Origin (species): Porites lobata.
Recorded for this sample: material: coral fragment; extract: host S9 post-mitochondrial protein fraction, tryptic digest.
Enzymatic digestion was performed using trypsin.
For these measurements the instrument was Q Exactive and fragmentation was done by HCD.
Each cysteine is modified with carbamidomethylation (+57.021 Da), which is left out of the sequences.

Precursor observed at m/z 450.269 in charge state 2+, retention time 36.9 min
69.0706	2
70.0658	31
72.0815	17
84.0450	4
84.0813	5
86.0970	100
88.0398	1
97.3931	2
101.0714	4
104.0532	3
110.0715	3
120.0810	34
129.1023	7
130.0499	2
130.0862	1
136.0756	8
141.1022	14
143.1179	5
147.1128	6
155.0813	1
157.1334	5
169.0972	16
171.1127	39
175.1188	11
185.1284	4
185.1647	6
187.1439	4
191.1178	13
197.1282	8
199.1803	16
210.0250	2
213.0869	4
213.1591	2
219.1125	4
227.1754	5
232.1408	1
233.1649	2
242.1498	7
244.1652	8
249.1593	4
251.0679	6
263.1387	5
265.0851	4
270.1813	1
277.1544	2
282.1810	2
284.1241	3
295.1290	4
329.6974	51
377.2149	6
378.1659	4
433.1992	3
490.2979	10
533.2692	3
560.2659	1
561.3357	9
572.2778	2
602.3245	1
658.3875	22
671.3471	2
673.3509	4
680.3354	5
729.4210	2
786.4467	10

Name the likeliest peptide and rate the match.
IGAPALTTR
Probability: 99%
Other possibilities: none close

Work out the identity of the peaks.
175.1188 y1, 377.2149 y3, 490.2979 y4, 561.3357 y5, 658.3875 y6, 329.6974 y6^2+, 729.4210 y7, 786.4467 y8, 171.1127 b2, 242.1498 b3, 143.1179 a2, 141.1022 int AP-CO, 157.1334 int AL-CO, 169.0972 int AP, 185.1284 int AL, 282.1810 int PAL, 70.0658 immonium P, 86.0970 immonium L/I